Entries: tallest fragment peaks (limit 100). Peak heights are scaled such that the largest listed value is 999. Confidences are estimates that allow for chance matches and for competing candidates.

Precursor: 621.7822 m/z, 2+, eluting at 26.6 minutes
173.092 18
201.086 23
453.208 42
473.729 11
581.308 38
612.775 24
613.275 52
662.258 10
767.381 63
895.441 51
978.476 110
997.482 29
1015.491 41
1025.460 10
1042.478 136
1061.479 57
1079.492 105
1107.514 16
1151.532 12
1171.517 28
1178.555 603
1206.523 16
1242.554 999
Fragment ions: y3 = 453.21 | y4 = 581.31 | y5 = 767.38 | y6 = 895.44 | y7 = 1042.48 | y8 = 1171.52 | b2 = 201.09 | b5 = 662.26 | b7^2 = 473.73 | b8 = 1061.48 | y7-CH4SO = 978.48 | y8-CH4SO = 1107.51 | b8-CH4SO = 997.48 | a2 = 173.09 | precursor-H2O^2 = 612.78 | precursor = 1242.55
Possible peptides:
  AEM[Oxidation]QWKRDY, probability 0.99
Theoretical neutral mass: 1241.5499 Da
Intensity explained: 66%
Bonds covered: 8 of 8
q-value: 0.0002
Residues the ladder does not order: none

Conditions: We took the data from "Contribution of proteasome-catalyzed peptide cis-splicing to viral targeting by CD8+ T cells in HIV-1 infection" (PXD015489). The sample comes from Homo sapiens. Experimental condition: strain: C8166; material: T cell line cells; treatment: HIV-1 IIIB infection; extract: HLA class I-bound peptides (W6/32 immunoprecipitation). Digestion: none; peptides measured without protease treatment. Measurements were performed with Orbitrap Fusion Lumos as the instrument.